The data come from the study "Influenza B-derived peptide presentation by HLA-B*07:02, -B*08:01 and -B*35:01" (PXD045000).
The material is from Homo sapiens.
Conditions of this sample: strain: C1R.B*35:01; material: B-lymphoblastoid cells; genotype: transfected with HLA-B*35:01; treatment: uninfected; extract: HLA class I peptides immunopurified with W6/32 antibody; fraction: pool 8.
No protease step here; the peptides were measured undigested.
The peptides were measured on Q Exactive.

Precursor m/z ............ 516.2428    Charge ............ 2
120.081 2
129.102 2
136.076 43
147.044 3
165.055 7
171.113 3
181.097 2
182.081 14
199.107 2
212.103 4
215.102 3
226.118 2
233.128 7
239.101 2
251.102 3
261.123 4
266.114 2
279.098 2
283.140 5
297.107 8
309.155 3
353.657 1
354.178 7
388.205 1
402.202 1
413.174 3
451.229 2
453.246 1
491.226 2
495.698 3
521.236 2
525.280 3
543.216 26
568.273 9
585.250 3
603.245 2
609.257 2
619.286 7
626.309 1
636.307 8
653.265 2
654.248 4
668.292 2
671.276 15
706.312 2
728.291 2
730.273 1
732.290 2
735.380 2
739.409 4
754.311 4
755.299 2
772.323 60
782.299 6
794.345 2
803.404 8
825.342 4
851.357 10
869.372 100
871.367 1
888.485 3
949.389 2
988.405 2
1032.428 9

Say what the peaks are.
- immonium Y, 136.076
- y1+, 182.081
- internal PAGQVD, 568.273
- b7+, 636.307
- y2+, 297.107
- internal PAGQ, 354.178
- b7-NH3+, 619.286
- b3+, 283.140
- b2+, 212.103
- b8+, 735.380
- b5+, 451.229
- y2-H2O+, 279.098
- b6-NH3+, 491.226
- internal PAG, 226.118
- b3-NH3+, 266.114
- internal PAGQV, 453.246

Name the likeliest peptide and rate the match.
1. NPAPAGQVDY (99%)

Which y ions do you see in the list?
y1 and y2.

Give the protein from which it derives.
Far upstream element-binding protein 1 (FUBP1, Q96AE4), residues 573 to 582.